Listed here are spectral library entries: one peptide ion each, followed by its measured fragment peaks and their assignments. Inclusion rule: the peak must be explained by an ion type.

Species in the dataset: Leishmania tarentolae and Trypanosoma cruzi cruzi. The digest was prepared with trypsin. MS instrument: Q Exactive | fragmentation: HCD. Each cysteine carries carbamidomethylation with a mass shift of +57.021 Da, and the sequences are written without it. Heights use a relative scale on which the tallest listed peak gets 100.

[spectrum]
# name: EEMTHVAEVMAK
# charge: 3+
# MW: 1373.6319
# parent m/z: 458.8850
# m/z	INTENSITY [%]	Annotation
102.055	42	a1
104.053	100	immonium M
110.072	60	immonium H
129.102	70	y1-H2O
130.086	44	y1-NH3
147.113	64	y1
200.139	13	y2-H2O
209.140	13	internal HV-CO
218.150	61	y2
231.097	12	a2
237.135	8	internal HV
239.114	37	internal TH
241.082	37	b2-H2O
300.155	13	internal VAE
338.181	13	internal THV
349.190	38	y3
370.153	16	internal MTH
442.735	23	y8^2
448.259	24	y4
493.261	14	y9^2
558.780	10	y10^2
559.289	9	y5-H2O
577.301	19	y5
610.231	17	b5-H2O
648.339	47	y6
709.297	13	b6-H2O
747.408	44	y7
780.331	11	b7-H2O
884.461	9	y8
Probability correct: 99%

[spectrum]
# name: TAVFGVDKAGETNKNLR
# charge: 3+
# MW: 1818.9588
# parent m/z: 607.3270
# m/z	INTENSITY [%]	Annotation
143.118	10	internal AV-CO
145.097	72	a2
171.113	11	internal AV
173.092	100	b2
175.119	14	y1
177.102	6	internal FG-CO
205.097	6	internal FG
219.149	17	internal VF-CO
244.130	10	internal DK
244.166	20	a3
247.144	7	internal VF
254.150	3	b3-H2O
272.161	24	b3
304.165	8	internal VFG
315.166	2	internal DKA
419.193	6	internal FGVD
565.814	4	y10^2
623.331	4	y11^2
644.379	3	y5
701.376	11	y13^2
745.434	8	y6
774.911	13	y14^2
801.419	8	b8-NH3
824.445	4	y15^2
824.947	7	y15^2+i
931.495	20	y8
1002.532	24	y9
1130.618	3	y10
Probability correct: 99%

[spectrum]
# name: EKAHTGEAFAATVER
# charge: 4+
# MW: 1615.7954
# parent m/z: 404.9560
# m/z	INTENSITY [%]	Annotation
112.087	4	immonium R-NH3
120.081	100	immonium F
141.065	2	internal TG-H2O
159.076	5	internal TG
173.128	8	internal TV-CO
175.119	26	y1
187.072	2	internal GE
191.118	6	internal AF-CO
201.123	4	internal TV
219.113	2	internal AF
240.133	3	b2-H2O
258.109	2	internal GEA
258.144	7	b2
287.133	5	y2-NH3
288.117	2	internal TGE
304.162	20	y2
403.229	19	y3
448.228	2	b4-H2O
504.278	24	y4
557.305	11	y5-H2O
575.319	8	y5
628.340	7	y6-H2O
735.346	3	b7-H2O
806.379	6	b8-H2O
824.385	5	b8
971.457	3	b9
Probability correct: 99%

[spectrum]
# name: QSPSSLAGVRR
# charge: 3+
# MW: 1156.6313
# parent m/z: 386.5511
# m/z	INTENSITY [%]	Annotation
84.045	34	immonium Q-NH3
86.097	40	immonium L/I
101.071	25	a1
112.087	13	immonium R-NH3
129.066	6	internal AG
129.103	6	internal GV-CO
157.097	28	internal GV
167.082	8	internal SP-H2O
173.129	7	internal SL-CO
175.119	53	y1
185.092	23	internal SP
188.103	41	a2
198.087	64	b2-H2O
199.072	22	b2-NH3
201.123	4	internal SL
216.098	21	b2
254.113	11	internal SPS-H2O
272.124	12	internal SPS
279.677	5	y5^2
314.193	4	y2-NH3
314.854	27	y9^3
336.219	6	y6^2
379.735	23	y7^2
380.547	22	precursor-H2O^3
384.236	4	internal AGVR
423.251	73	y8^2
462.772	6	y9-H2O^2
463.269	8	y9-NH3^2
469.203	5	b5-H2O
470.283	16	y4-NH3
471.778	100	y9^2
487.312	9	y4
515.293	11	y10^2
541.321	23	y5-NH3
558.347	12	y5
741.439	7	y7-NH3
758.463	4	y7
828.474	8	y8-NH3
845.496	6	y8
Probability correct: 99%